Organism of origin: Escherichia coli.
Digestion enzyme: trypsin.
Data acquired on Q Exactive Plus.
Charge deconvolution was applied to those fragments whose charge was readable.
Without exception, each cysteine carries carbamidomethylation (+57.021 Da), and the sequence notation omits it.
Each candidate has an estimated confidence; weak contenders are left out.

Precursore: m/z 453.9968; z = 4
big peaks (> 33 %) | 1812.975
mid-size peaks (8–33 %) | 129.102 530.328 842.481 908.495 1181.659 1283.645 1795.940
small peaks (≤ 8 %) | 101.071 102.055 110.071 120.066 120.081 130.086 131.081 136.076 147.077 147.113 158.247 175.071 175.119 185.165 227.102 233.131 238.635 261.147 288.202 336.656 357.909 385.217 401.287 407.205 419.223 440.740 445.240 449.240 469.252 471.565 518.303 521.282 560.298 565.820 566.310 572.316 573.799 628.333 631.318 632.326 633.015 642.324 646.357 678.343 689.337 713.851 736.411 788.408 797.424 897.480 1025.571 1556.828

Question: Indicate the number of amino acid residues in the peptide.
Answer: Number of residues: 15.

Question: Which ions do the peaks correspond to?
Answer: y1+ at 175.12 | y2+ at 288.20 | y3+ at 401.29 | y4+ at 530.33 | y7+ at 897.48 | y7++ at 449.24 | y8+ at 1025.57 | y10+ at 1181.66 | b3+ at 407.21 | b6+ at 689.34 | b7+ at 788.41 | b10++ at 573.80 | b11+ at 1283.65 | b11++ at 642.32 | b12+++ at 471.57 | y11-H2O++ at 646.36 | b6-NH3++ at 336.66 | parent+ at 1812.98 | int. RSPQ at 469.25 | Imm-Q at 101.07 | Imm-E at 102.06 | Imm-H at 110.07 | Imm-Y at 136.08

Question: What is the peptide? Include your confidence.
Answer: YRSPQGVKTEHEILR, probability 99%

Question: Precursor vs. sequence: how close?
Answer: Computed m/z 453.9983, giving -3.4 ppm error.

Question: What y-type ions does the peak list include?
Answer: y1, y2, y3, y4, y7, y8 and y10.

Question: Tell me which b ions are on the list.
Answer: b3, b6, b7, b10, b11 and b12.

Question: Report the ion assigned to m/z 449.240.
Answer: The ion y7++ gives the peak at m/z 449.240; it corresponds to the last 7 residues (TEHEILR), charge 2+.